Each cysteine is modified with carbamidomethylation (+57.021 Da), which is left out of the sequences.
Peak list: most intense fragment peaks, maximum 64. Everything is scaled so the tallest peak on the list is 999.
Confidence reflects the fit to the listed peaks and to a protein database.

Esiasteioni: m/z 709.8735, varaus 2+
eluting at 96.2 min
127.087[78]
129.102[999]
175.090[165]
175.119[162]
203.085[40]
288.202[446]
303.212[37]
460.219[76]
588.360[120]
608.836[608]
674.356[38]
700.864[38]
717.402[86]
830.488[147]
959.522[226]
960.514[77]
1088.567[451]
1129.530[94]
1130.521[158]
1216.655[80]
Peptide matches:
  AMKEELEWVRK [confident, 99%]
Molecular formula: C63H103N17O18S
Monoisotopic mass: 1417.7388 Da
Explained intensity: 75%
Bonds covered: 8 of 10
Protein: Energy-dependent translational throttle protein EttA (ettA, Q88Q24)
Residues: 268-278
Species: Pseudomonas putida
Identified fragments:
129.10 y1-H2O
175.09 a2
203.09 b2
303.21 y2
460.22 b4
588.36 y4
608.84 y9++
674.36 y10++
700.86 parent-H2O++
717.40 y5
830.49 y6
959.52 y7
1088.57 y8
1216.66 y9

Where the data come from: The sample was obtained from Pseudomonas putida KT2440. The sample was digested using trypsin. Run on LTQ Orbitrap XL.